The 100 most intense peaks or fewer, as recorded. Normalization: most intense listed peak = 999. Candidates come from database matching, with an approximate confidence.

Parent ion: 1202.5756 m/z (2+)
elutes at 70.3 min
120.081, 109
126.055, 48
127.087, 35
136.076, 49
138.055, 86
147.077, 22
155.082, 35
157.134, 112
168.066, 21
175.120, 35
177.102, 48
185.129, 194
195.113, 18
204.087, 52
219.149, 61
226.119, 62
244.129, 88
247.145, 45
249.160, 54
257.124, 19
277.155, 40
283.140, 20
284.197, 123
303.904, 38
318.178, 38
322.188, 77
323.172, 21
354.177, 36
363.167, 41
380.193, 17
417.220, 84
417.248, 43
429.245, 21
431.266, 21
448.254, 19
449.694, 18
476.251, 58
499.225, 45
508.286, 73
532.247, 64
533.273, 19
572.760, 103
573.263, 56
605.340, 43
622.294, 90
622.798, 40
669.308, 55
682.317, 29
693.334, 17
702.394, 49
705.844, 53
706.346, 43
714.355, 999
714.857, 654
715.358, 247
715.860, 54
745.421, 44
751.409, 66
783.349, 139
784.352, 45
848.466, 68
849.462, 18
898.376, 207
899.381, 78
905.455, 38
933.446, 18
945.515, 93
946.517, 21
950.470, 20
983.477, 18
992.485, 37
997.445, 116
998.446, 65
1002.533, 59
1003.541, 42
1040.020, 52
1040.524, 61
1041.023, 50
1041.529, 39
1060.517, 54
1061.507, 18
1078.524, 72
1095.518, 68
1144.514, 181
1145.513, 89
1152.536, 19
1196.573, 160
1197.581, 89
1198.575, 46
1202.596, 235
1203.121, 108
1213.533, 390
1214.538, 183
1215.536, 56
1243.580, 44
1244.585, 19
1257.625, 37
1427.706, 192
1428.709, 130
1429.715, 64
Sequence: WGFMPSDRALVFVDNHDNQR (confidence 99%)
Precursor error: +7.8 ppm
Share of listed intensity explained: 54%
Bonds covered: 10 of 19
Residues the ladder does not order: W1-R8, A9-L10, N18-Q19
Fragment assignments: {"175.12": "y1 +R", "417.22": "y3 +NQ", "532.25": "y4 +D", "669.31": "y5 +H", "783.35": "y6 +N", "898.38": "y7 +D", "997.45": "y8 +V", "1144.51": "y9 +F", "1243.58": "y10 +V", "622.29": "y10^2+", "1427.71": "y12 +AL", "714.36": "y12^2+", "705.84": "y12-17^2+", "933.45": "y16-17^2+", "157.13": "AL-28 internal", "185.13": "AL internal", "219.15": "VF-28 internal", "247.15": "VF internal", "284.20": "ALV internal", "431.27": "ALVF internal", "120.08": "F immonium", "622.80": "y10^2+ 13C", "706.35": "y12-17^2+ 13C", "714.86": "y12^2+ 13C", "715.36": "y12^2+ 13C2", "715.86": "y12^2+ 13C3", "784.35": "y6 13C", "899.38": "y7 13C", "998.45": "y8 13C", "1145.51": "y9 13C", "1244.59": "y10 13C", "1428.71": "y12 13C", "1429.72": "y12 13C2"}

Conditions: The analysed material came from Homo sapiens. Sample details: material: stimulated saliva; extract: LysC and trypsin digest; method: nano-LC C18 reversed phase, Q Exactive HF, top12 DDA HCD. Fragmentation | HCD.